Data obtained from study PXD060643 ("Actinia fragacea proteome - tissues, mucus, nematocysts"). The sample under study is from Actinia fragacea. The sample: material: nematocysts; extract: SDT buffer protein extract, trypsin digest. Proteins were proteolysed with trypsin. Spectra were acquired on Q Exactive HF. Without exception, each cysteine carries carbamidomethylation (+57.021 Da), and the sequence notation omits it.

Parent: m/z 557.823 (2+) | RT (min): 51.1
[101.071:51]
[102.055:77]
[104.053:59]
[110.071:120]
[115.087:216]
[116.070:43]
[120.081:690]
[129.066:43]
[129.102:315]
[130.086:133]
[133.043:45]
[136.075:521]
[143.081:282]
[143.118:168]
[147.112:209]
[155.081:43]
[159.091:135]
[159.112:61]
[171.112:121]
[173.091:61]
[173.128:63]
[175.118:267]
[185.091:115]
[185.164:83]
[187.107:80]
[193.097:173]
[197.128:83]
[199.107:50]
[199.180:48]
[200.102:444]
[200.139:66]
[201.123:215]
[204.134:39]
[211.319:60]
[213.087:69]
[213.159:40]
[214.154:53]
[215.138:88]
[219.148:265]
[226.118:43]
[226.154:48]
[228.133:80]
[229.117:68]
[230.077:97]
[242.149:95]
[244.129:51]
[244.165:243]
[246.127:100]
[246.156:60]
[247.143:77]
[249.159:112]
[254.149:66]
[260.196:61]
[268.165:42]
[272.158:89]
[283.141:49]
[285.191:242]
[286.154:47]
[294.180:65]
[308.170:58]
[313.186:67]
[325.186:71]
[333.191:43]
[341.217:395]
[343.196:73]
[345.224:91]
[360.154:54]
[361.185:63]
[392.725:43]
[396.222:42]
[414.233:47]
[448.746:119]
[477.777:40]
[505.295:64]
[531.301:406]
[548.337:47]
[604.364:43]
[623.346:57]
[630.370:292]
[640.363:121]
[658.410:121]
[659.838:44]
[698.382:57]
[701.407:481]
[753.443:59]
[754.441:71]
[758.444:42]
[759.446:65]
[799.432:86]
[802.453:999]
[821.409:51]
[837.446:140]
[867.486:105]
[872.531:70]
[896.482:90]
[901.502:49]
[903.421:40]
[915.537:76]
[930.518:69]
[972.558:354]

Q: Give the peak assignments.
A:
mz,ion
115.087,a2+
143.081,b2+
159.091,imm(W)
175.118,y1+
200.102,b3+
242.149,AGL internal
246.156,y2+
254.149,GLT-H2O internal
272.158,GLT internal
285.191,a4+
313.186,b4+
343.196,AGLT internal
345.224,y3+
392.725,y7-H2O++
396.222,b5-H2O+
414.233,b5+
477.777,y9-H2O++
531.301,y4+
630.370,y5+
701.407,y6+
802.453,y7+
915.537,y8+
972.558,y9+

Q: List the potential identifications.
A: AAGLTAVWVAR
Match confidence: 0.99

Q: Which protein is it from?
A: Coatomer subunit alpha (LOC116294130, A0A6P8HXX5, Actinia tenebrosa), residues 416 to 426.

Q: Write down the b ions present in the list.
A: b2, b3, b4 and b5.